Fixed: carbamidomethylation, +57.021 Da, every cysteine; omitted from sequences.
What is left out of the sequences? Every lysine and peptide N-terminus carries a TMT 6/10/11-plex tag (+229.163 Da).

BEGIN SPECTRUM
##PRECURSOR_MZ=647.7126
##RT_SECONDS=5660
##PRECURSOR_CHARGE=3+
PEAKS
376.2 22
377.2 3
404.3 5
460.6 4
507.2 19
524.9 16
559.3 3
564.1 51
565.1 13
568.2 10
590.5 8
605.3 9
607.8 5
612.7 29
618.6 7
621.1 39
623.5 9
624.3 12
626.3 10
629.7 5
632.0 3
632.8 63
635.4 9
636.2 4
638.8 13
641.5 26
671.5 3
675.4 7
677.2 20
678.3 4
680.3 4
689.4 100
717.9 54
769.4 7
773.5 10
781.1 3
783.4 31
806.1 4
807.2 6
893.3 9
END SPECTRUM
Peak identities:
- y1, 376.2
- y2, 507.2
- y3, 564.1
- y4, 677.2
- y5, 806.1
- y6, 893.3
- b6²⁺, 460.6
- b7²⁺, 524.9
- b9²⁺, 632.8
- b10²⁺, 689.4
- b11²⁺, 717.9
- b12²⁺, 783.4
- b8²⁺ or y8²⁺, 568.2
- b9-NH3²⁺ or b9-H2O²⁺, 624.3
- parent-H2O³⁺, 641.5
- y1 13C, 377.2
- y3 13C, 565.1
- y4 13C, 678.3
Best hit: VHELVLQSELGMK (confidence 99%)
PTMs: only the fixed ones | Theoretical neutral mass: 1940.1171 Da | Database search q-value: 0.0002 | Protein: Probable leucine--tRNA ligase, mitochondrial (Lars2, Q8VDC0) | Measured neutral mass: 1940.116 Da | Residues the ladder does not order: V1-L6

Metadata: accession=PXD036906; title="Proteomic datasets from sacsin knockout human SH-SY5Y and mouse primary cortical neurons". The sample is from Mus musculus. Enzyme used for proteolysis: trypsin. How were the ions fragmented? By CID. Expect fragment mass errors of up to 0.5 m/z.